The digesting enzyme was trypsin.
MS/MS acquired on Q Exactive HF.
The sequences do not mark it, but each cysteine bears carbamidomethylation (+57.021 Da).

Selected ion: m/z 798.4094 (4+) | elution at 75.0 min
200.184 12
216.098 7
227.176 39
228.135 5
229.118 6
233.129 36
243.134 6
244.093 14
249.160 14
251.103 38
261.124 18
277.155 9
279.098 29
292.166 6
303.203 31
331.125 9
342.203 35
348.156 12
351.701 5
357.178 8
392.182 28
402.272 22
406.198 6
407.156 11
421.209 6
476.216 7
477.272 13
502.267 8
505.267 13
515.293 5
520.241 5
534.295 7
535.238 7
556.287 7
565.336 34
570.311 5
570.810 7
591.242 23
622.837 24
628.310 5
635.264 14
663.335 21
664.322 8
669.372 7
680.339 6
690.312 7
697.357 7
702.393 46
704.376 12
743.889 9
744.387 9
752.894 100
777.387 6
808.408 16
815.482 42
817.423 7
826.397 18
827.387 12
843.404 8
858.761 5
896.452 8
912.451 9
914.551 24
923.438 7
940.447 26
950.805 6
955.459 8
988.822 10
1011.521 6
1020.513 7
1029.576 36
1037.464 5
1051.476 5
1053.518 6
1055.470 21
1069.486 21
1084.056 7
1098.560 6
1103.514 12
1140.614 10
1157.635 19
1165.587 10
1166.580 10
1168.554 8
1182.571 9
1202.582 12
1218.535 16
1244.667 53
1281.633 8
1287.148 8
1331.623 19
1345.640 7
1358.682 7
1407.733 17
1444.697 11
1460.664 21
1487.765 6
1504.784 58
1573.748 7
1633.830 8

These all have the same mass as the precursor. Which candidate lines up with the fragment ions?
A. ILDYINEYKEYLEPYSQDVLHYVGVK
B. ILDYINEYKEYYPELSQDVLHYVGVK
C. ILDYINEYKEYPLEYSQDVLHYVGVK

A

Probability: 0.99
Peak labels: 216.098 internal SQ | 227.176 b2 | 228.135 internal IN | 229.118 internal LD | 233.129 internal PY-CO | 243.134 internal LE | 244.093 internal NE | 249.160 internal YI-CO | 251.103 internal YS | 261.124 internal PY | 277.155 internal YI | 279.098 internal DY | 292.166 internal YK | 303.203 y3 | 331.125 internal SQD | 342.203 b3 | 348.156 internal PYS | 351.701 y6++ | 357.178 internal INE | 392.182 internal LDY | 402.272 y4 | 406.198 internal EYL | 407.156 internal NEY | 421.209 internal EYK | 476.216 internal PYSQ | 477.272 a4 | 502.267 y13+++ | 505.267 b4 | 515.293 y9++ | 520.241 internal YINE | 534.295 internal KEYL | 535.238 internal EYLE | 565.336 y5 | 570.311 y10-H2O++ | 570.810 y10-NH3++ | 591.242 internal PYSQD | 622.837 y11++ | 680.339 y17+++ | 690.312 internal PYSQDV | 702.393 y6 | 704.376 y12++ | 743.889 y13-H2O++ | 744.387 y13-NH3++ | 752.894 y13++ | 808.408 y14-H2O++ | 815.482 y7 | 817.423 y14++ | 914.551 y8 | 988.822 y24+++ | 1029.576 y9 | 1084.056 y18++ | 1140.614 y10-NH3 | 1157.635 y10 | 1165.587 y19++ | 1244.667 y11 | 1281.633 b10 | 1287.148 y21++ | 1407.733 y12 | 1444.697 b11 | 1487.765 y13-NH3 | 1504.784 y13 | 1633.830 y14